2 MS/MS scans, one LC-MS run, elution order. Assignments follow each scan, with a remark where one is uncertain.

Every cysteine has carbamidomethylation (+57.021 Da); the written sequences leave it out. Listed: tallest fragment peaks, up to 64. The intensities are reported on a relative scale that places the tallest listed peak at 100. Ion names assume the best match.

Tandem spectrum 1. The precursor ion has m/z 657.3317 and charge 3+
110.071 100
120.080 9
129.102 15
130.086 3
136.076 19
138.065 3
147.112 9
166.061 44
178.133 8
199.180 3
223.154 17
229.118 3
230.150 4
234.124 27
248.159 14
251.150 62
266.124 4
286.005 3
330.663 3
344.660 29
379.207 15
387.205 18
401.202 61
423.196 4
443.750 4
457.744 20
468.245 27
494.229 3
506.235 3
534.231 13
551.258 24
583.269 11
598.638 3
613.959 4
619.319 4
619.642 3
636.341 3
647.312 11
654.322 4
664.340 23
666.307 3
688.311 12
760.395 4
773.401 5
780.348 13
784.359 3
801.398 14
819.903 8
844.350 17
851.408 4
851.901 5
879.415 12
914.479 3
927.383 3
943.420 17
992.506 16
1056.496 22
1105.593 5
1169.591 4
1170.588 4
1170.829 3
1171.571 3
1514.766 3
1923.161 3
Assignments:
147.112 → y1+
248.159 → y2+
468.245 → y4+
583.269 → y5+
844.350 → y7+
943.420 → y8+
1056.496 → y9+
1169.591 → y10+
251.150 → b2+
379.207 → b3+
494.229 → b4+
551.258 → b5+
664.340 → b6+
801.398 → b7+
401.202 → b7++
914.479 → b8+
457.744 → b8++
129.102 → y1-H2O+
130.086 → y1-NH3+
230.150 → y2-H2O+
666.307 → y6-CH4SO+
780.348 → y7-CH4SO+
879.415 → y8-CH4SO+
992.506 → y9-CH4SO+
1105.593 → y10-CH4SO+
851.408 → y15-H2O++
851.901 → y15-NH3++
534.231 → b5-NH3+
647.312 → b6-NH3+
223.154 → a2+
636.341 → a6+
773.401 → a7+
266.124 → internal-HQ
423.196 → internal-DGIH
110.071 → immonium H
136.076 → immonium Y
1170.588 → y10+ iso1
Interpretation: IHQDGIHILVNM(+15.99)N(+0.98)GYTK
Probability: 99%
Next best: none
Precursor error: +0.3 ppm | Explained intensity: 74%

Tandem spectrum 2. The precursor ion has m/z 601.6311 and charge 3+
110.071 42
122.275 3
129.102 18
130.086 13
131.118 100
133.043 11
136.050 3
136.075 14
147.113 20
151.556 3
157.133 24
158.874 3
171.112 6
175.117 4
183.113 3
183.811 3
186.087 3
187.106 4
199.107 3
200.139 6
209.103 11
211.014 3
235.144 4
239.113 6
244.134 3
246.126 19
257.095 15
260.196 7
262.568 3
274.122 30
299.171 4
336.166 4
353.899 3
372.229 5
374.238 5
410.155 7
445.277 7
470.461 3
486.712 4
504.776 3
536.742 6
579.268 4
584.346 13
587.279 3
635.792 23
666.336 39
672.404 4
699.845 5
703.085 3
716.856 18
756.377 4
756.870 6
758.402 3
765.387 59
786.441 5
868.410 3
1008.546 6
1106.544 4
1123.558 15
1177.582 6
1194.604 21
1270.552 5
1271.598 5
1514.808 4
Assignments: nothing assigned
Interpretation: none found

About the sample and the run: The sample was digested using trypsin. The data come from Q Exactive.